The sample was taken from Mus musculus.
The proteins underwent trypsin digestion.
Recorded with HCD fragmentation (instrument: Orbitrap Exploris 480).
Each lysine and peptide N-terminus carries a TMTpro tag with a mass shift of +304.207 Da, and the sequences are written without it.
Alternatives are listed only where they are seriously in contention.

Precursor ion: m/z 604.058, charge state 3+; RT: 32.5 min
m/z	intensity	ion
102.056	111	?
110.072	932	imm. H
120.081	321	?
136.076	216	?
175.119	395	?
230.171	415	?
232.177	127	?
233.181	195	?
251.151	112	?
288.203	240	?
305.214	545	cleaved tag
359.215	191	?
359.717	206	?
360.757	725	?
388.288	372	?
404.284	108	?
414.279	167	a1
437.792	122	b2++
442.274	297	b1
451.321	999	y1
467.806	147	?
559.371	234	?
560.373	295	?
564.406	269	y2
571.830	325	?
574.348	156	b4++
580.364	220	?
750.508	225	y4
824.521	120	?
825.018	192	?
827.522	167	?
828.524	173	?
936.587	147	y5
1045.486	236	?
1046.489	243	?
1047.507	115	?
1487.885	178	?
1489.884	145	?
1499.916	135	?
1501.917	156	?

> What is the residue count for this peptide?
Number of residues: 7.

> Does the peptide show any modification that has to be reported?
No modifications to list.

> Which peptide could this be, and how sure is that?
HKWSVLK
Conf.: confident

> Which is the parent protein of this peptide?
Cytochrome c1, heme protein, mitochondrial (Cyc1, Q9D0M3), residues 309 to 315.

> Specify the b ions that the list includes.
b1, b2 and b4.

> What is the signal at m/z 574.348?
The ion at m/z 574.348 is b4++, corresponding to the first 4 residues (HKWS), charge 2+.